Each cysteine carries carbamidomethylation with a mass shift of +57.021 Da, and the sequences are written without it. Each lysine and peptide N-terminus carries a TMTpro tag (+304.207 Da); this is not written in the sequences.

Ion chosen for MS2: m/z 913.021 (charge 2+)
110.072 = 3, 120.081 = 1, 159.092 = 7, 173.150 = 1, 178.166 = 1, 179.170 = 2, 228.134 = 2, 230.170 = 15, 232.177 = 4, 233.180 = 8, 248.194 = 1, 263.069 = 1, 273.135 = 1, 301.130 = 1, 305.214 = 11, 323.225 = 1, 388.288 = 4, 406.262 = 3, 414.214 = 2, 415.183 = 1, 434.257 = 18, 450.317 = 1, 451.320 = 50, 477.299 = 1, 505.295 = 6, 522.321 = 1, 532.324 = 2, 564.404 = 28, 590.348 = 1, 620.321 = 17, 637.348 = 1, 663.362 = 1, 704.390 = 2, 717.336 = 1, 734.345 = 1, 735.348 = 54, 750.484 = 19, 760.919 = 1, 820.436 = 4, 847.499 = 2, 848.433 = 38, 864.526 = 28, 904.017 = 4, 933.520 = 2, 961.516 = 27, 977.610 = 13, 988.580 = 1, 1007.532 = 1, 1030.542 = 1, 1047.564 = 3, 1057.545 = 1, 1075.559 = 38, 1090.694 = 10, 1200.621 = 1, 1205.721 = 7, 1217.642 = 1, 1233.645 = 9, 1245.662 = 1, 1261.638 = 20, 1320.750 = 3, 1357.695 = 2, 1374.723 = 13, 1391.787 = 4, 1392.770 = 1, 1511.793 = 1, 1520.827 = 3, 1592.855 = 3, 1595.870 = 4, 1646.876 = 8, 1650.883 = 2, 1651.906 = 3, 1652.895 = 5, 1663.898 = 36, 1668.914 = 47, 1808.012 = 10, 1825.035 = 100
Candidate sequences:
1. EADDIINWLK 99%
PTMs: only the fixed ones
Formula: C71[13C]14H135N15[15N]4O24
Protein match: Protein disulfide-isomerase (P4HB, A0A9F2R4S6)
Neutral mass: 1824.027 Da
Peak labels: {"1825.035": "precursor", "735.348": "b4", "451.320": "y1", "1075.559": "b7", "848.433": "b5", "564.404": "y2", "864.526": "y4", "961.516": "b6", "1261.638": "b8", "750.484": "y3", "434.257": "b1", "620.321": "b3", "977.610": "y5", "1374.723": "b9", "305.214": "cleaved tag", "1090.694": "y6", "1233.645": "a8", "1205.721": "y7", "159.092": "Imm-W", "505.295": "b2", "1391.787": "y9", "820.436": "a5", "904.017": "precursor-18^2", "1047.564": "a7", "406.262": "a1", "1320.750": "y8", "933.520": "a6", "1357.695": "b9-17", "847.499": "y4-17", "414.214": "internal INW", "228.134": "internal IN", "415.183": "internal ADDI", "717.336": "b4-18", "301.130": "internal NW", "477.299": "a2", "1057.545": "b7-18", "273.135": "internal NW-28"}

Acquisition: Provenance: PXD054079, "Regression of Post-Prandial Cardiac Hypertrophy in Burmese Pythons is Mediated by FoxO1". The sample is from Python bivittatus. The sample: material: heart ventricle tissue; mixed: pooled feeding timepoints (TMT multiplex). Cleaved with trypsin. Tandem mass spectra were obtained on Q Exactive HF-X. Note that fragments of known charge are reported as if singly charged.